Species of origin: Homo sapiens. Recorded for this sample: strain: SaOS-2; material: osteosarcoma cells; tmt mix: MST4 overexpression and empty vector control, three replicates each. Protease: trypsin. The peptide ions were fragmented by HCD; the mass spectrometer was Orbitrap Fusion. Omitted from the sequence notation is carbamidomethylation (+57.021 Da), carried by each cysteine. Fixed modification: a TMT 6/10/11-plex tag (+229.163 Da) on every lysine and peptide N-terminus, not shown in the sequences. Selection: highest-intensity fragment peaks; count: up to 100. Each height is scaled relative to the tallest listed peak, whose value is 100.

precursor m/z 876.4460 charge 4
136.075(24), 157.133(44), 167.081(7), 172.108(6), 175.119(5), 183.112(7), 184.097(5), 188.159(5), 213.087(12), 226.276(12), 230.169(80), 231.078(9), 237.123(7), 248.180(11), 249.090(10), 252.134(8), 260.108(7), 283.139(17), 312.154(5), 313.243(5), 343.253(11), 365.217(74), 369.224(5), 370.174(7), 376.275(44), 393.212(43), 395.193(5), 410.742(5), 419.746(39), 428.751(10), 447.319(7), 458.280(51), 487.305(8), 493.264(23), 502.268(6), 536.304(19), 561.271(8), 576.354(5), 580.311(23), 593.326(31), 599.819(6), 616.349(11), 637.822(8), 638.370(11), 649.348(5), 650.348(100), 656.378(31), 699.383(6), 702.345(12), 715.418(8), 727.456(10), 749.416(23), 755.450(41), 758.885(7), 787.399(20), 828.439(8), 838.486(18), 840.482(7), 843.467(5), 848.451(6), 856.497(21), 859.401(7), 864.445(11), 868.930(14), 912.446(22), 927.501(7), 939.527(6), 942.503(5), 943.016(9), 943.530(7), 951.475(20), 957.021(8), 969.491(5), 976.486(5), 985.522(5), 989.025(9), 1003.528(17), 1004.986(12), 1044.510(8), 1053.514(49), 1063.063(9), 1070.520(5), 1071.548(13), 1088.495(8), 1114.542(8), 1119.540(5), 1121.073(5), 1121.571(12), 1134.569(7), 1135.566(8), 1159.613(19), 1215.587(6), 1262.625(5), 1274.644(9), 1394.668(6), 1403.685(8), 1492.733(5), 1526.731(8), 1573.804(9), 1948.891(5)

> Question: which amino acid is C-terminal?
K, lysine.

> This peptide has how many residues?
Peptide length = 25 residues.

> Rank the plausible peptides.
IDPTVTM[Oxidation]MQVEEKPDVTYSDVGGCK (very high, 99%)

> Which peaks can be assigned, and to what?
136.075: immonium Y | 230.169: tag ion | 312.154: int(PDV) | 343.253: b1 | 376.275: y1 | 458.280: b2 | 536.304: y2 | 593.326: y3 | 616.349: int(EEK) | 638.370: b4-H2O | 650.348: y4 | 656.378: b4 | 699.383: int(EKPD) | 715.418: int(VEEK) | 727.456: a5 | 749.416: y5 | 755.450: b5 | 838.486: b6-H2O | 856.497: b6 | 864.445: y6 | 939.527: b7-CH4SO | 942.503: y13(2+) | 951.475: y7 | 985.522: b7-H2O | 989.025: b13(2+) | 1003.528: b7 | 1071.548: y15(2+) | 1114.542: y8 | 1121.073: y16(2+) | 1121.571: y16(2+) 13C | 1134.569: b8 | 1135.566: b8 13C | 1215.587: y9 | 1262.625: b9 | 1526.731: y12

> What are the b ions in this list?
b1, b2, b4, b5, b6, b7, b8, b9 and b13.

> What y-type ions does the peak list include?
y1, y2, y3, y4, y5, y6, y7, y8, y9, y12, y13, y15 and y16.